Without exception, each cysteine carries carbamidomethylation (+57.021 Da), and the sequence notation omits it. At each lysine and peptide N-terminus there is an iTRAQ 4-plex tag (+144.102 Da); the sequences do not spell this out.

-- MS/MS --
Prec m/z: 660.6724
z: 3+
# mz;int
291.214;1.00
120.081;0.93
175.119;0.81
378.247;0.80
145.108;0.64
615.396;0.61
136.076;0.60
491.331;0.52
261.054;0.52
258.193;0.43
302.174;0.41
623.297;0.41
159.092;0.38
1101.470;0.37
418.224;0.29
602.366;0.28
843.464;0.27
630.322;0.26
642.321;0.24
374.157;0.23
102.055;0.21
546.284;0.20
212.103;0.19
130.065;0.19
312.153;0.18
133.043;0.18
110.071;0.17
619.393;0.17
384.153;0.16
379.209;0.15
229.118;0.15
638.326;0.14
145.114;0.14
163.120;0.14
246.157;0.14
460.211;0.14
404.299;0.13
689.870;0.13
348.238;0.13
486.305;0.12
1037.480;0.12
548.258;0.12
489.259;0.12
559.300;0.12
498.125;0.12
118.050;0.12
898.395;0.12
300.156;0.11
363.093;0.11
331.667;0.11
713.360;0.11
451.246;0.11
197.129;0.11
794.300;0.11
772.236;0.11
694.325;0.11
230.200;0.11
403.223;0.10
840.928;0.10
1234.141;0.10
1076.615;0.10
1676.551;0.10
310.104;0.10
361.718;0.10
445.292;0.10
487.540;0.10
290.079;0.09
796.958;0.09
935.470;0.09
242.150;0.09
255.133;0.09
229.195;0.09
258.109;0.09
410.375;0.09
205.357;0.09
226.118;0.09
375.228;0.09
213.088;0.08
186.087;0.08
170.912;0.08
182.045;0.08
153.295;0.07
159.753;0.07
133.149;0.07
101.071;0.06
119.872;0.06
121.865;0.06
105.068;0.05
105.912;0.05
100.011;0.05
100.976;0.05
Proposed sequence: YAPM(ox)FESDFIQISK
How sure: high
Modifications: oxidation on M4; Mass error: -0.0 ppm; Matched intensity: 35%; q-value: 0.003; Protein: Golgi-associated RAB2B interactor protein 3 (Garin3, Q5STT6); Protein positions: 50-63; Species: Mus musculus
Assigned peaks:
101.071 → Q immonium
102.055 → E immonium
120.081 → F immonium
136.076 → Y immonium
145.108 → cleaved tag
291.214 → y1
378.247 → y2
379.209 → b2
491.331 → y3
559.300 → b4-CH4SO
602.366 → y4-NH3
619.393 → y4
623.297 → b4
1101.470 → b8

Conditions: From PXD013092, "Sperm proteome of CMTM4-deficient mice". Sample origin: Mus musculus. Experimental condition: material: sperm; itraq mix: Cmtm4 knockout and wild type. Digestion was done with trypsin. MS instrument: Q Exactive.